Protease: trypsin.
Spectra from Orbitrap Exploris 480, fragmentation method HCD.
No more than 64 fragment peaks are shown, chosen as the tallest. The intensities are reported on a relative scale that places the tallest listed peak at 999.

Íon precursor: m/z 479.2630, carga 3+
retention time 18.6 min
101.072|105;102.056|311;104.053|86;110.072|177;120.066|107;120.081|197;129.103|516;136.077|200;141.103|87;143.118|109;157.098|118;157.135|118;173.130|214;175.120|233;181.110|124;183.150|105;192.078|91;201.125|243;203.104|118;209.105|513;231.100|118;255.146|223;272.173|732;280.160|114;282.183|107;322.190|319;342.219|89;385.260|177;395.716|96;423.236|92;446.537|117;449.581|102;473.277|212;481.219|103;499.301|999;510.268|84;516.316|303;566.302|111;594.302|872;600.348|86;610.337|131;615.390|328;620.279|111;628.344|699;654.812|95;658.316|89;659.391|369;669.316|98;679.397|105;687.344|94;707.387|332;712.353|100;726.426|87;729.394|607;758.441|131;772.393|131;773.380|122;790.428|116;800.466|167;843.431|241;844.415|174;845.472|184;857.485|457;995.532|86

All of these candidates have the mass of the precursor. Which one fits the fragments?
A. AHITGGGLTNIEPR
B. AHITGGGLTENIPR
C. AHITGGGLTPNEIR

B
Matched ions (b and y): 9 for A, 11 for B and 9 for C.

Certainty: 0.99
Peak labels: 102.056 immonium E, 110.072 immonium H, 175.120 y1, 181.110 a2, 203.104 TE-CO internal, 209.105 b2, 231.100 TE internal, 255.146 y2-NH3, 272.173 y2, 322.190 b3, 385.260 y3, 395.716 b9-H2O²⁺, 423.236 b4, 499.301 y4, 594.302 b7, 610.337 y5-H2O, 628.344 y5, 707.387 b8, 729.394 y6, 790.428 b9-H2O, 995.532 y10-H2O